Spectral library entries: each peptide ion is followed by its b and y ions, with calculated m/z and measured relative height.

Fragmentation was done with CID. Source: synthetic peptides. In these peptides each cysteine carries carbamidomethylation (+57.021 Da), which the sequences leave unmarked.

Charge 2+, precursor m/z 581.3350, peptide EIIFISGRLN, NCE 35
243.134 142 b2
246.145 48 y2
273.653 1 y5++
330.195 7 y6++
356.218 139 b3
402.246 84 y3
403.730 55 y7++
459.267 774 y4
460.272 304 y8++
503.286 241 b4
515.308 98 b9++
516.814 18 y9++
546.299 999 y5
616.370 298 b5
659.383 532 y6
703.403 286 b6
760.424 30 b7
806.452 516 y7
916.525 133 b8
919.536 216 y8
1029.609 117 b9
1032.620 3 y9

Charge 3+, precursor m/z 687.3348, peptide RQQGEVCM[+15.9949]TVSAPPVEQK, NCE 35
207.116 1 b3++
235.627 1 b4++
252.145 2 y4++
275.171 21 y2
285.167 5 b2
300.148 6 b5++
300.671 6 y5++
349.198 90 y6++
349.683 90 b6++
384.716 36 y7++
404.214 37 y3
413.226 15 b3
428.232 22 y8++
470.247 15 b4
477.766 11 y9++
503.216 25 b8++
503.282 25 y4
528.290 14 y10++
553.740 122 b9++
599.290 35 b5
600.335 47 y5
601.808 36 y11++
603.274 890 b10++
646.790 149 b11++
681.823 1 y12++
697.388 790 y6
698.358 315 b6
730.835 17 b13++
731.357 37 y13++
768.425 155 y7
779.361 5 b14++
795.879 8 y14++
824.389 9 y15++
828.895 261 b15++
855.457 999 y8
858.389 35 b7
888.419 7 y16++
893.417 302 b16++
952.448 4 y17++
954.525 40 y9
1005.424 16 b8
1055.573 23 y10
1106.472 17 b9
1202.609 4 y11
1205.540 16 b10
1292.572 6 b11
1363.609 21 b12

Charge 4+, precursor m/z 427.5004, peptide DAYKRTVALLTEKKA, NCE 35
159.101 133 y4+++
173.626 46 y3++
187.071 87 b2
192.783 1 y5+++
212.115 5 b5+++
218.150 67 y2
238.147 3 y4++
245.798 1 b6+++
268.173 9 y7+++
288.671 137 y5++
302.500 1 b8+++
317.669 36 b5++
324.874 12 y9+++
340.194 10 b9+++
345.213 43 y6++
346.245 115 y3
350.135 43 b3
368.193 39 b6++
377.889 34 b10+++
401.755 33 y7++
410.591 176 y11+++
411.571 117 b11+++
417.727 70 b7++
437.274 51 y8++
453.246 282 b8++
453.289 282 y12+++
454.586 21 b12+++
475.287 138 y4
478.230 70 b4
497.284 47 b13+++
507.643 999 y13+++
509.788 392 b9++
531.323 91 y14+++
537.332 40 y10++
539.982 739 b14+++
566.330 190 b10++
576.335 355 y5
615.382 4 y11++
616.854 21 b11++
634.331 16 b5
679.430 6 y12++
681.375 51 b12++
689.419 35 y6
735.378 6 b6
745.422 67 b13++
760.962 3 y13++
796.480 1 y14++
802.503 10 y7
834.447 12 b7
873.540 3 y8
905.484 9 b8
1018.568 7 b9
1073.656 1 y10
1131.652 1 b10

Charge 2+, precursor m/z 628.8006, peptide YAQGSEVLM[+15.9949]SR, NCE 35
175.119 1 y1
235.108 79 b2
262.151 133 y2
311.173 2 y5++
363.166 150 b3
375.694 12 y6++
409.186 349 y3
419.210 29 y7++
420.188 72 b4
447.721 3 y8++
507.220 60 b5
511.750 990 y9++
522.270 590 y4
547.269 130 y10++
621.339 296 y5
636.262 42 b6
735.331 162 b7
750.381 332 y6
837.413 292 y7
848.415 156 b8
894.435 999 y8
995.450 125 b9
1022.494 158 y9
1082.482 32 b10
1093.531 18 y10

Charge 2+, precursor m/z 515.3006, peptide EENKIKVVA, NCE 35
189.123 421 y2
251.119 4 b4++
259.092 95 b2
265.189 11 y5++
288.192 73 y3
329.237 46 y6++
373.135 57 b3
386.258 606 y7++
416.287 325 y4
421.243 207 b7++
450.779 224 y8++
470.777 999 b8++
501.230 119 b4
529.371 272 y5
614.314 189 b5
657.466 138 y6
742.409 199 b6
771.509 235 y7
841.478 430 b7
900.551 9 y8

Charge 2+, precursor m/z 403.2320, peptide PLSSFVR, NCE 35
175.119 26 y1
211.144 208 b2
274.187 10 y2
298.164 46 y5++
298.176 46 b3
354.706 2 y6++
385.208 51 b4
421.256 28 y3
508.288 77 y4
532.277 6 b5
595.320 999 y5
631.345 8 b6
708.404 114 y6